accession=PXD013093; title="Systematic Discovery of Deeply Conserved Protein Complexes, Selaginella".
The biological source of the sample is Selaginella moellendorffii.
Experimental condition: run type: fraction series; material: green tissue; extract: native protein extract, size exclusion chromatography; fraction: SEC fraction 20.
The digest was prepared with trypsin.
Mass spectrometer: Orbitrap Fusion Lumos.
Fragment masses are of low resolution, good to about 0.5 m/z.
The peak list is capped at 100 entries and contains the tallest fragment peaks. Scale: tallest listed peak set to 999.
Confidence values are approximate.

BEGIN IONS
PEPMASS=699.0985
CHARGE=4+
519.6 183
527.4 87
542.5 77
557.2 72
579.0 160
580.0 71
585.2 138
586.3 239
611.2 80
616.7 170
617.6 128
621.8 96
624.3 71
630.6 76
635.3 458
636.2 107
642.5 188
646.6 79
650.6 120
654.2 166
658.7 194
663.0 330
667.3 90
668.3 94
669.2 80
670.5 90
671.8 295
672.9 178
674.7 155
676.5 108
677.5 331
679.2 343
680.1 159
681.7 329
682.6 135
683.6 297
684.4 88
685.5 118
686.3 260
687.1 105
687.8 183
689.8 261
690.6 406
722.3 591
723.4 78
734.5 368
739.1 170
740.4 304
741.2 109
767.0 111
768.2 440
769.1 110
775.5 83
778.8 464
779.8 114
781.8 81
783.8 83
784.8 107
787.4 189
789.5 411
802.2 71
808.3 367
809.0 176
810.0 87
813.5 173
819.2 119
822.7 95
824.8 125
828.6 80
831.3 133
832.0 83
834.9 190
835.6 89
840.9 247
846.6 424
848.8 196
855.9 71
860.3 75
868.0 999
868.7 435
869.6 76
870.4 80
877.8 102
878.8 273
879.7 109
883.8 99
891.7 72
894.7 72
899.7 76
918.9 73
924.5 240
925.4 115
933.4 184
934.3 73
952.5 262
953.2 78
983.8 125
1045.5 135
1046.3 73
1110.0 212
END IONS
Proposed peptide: AGENGM[+15.9949]EWFSIITTEKPVFSHLAGR
Conf.: 0.99
Mods: oxidation on M6; Chemical formula: C125H189N33O38S; Calculated monoisotopic mass: 2792.3592 Da; Error: +2.0 ppm; Bonds covered: 6 of 24; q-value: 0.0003; Measured neutral mass: 2792.365 Da; Stretches of unproven order: A1-N4, G5-M6, E7-W8, F9-I11, T13-V18, F19-R25
Labelled peaks:
ion	m/z
y13^2+	722.3
y14^2+	778.8
y17^3+	635.3
y21^3+	808.3
y19^3+	740.4
y7	787.4
b12^2+	676.5